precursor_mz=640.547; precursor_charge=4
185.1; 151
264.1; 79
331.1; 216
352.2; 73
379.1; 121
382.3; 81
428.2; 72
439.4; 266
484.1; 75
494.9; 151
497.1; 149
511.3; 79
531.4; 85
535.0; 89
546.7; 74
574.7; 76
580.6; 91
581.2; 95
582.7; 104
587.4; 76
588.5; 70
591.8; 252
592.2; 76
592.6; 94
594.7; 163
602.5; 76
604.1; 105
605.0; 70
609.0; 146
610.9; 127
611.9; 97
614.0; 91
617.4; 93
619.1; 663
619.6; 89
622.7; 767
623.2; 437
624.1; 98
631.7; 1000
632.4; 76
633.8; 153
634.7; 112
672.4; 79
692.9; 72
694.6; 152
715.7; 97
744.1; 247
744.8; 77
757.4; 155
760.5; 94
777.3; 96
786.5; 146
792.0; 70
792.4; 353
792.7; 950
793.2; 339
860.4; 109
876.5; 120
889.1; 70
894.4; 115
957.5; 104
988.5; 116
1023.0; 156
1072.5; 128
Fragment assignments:
185.1	b2
264.1	b3-H2O
331.1	y3
428.2	y4-H2O
439.4	y13+++
484.1	b5
494.9	y10++
581.2	b6-H2O
614.0	b12-H2O++ or y12-H2O++
622.7	b12++ or y12++
692.9	y20+++
786.5	b15++
792.7	y23+++
957.5	b9
988.5	y10
1072.5	b10
Peptide call: SPPSDDDKDDGDAKKPPGPPPDSPK [90%]
Chemical formula: C108H167N29O43
Bond coverage: 7 of 24
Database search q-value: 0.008
Protein match: NmrA-like domain-containing protein (AB1Y20_003022, A0AB34JDD6)
Residues: 353-377
Species: Prymnesium parvum
Observed mass: 2558.159 Da
Order taken from the database: S1-P2, P3-D5, D6-D9, G11-D12, A13-K15, P16-D22, S23-K25

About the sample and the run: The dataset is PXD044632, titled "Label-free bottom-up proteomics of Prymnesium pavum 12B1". The sample was prepared from Prymnesium parvum. Proteins were digested with trypsin. Data were collected with CID fragmentation on Orbitrap Fusion. Low-resolution MS/MS; allow 0.5 m/z on fragment masses.